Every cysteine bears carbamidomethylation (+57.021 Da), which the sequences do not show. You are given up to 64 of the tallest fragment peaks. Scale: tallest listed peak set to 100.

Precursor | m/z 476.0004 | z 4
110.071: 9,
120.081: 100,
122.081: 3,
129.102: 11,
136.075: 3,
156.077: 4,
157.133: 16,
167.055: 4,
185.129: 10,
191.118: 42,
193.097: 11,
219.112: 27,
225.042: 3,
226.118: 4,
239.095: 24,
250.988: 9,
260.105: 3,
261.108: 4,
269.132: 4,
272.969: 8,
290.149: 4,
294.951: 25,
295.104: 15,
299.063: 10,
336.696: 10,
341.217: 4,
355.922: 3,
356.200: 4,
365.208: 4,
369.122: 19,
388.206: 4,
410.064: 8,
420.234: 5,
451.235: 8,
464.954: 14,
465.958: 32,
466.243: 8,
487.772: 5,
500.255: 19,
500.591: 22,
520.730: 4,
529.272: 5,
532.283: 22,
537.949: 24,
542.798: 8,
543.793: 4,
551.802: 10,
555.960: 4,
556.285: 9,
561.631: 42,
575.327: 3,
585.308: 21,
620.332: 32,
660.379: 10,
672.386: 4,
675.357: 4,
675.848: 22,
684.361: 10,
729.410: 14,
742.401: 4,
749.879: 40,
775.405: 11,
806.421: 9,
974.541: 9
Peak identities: {"120.08": "imm F", "191.12": "a2", "561.63": "y15^3", "749.88": "y13^2", "620.33": "y11^2", "219.11": "b2", "537.95": "y14^3", "675.85": "y12-17^2", "500.59": "y13^3+i", "532.28": "y5", "585.31": "y16^3", "500.26": "y13^3", "157.13": "int AL-28", "775.41": "y7", "551.80": "y10^2", "684.36": "y12^2", "185.13": "int AL", "660.38": "y6", "806.42": "y14^2", "974.54": "y9", "110.07": "imm H", "542.80": "y10-18^2", "487.77": "y9^2", "388.21": "y7^2", "675.36": "y12-18^2", "290.15": "b3", "260.11": "int MQ"}
Match: FAALMQHQAKDKGQTAR [99%]
Formula: C81H133N27O24S
Theoretical neutral mass: 1899.9737 Da
Error: -0.7 ppm
Order not shown by the fragments: A9-K10, G13-R17

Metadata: Sampled organism(s): Homo sapiens. The sample was digested using trypsin. Ions fragmented via HCD.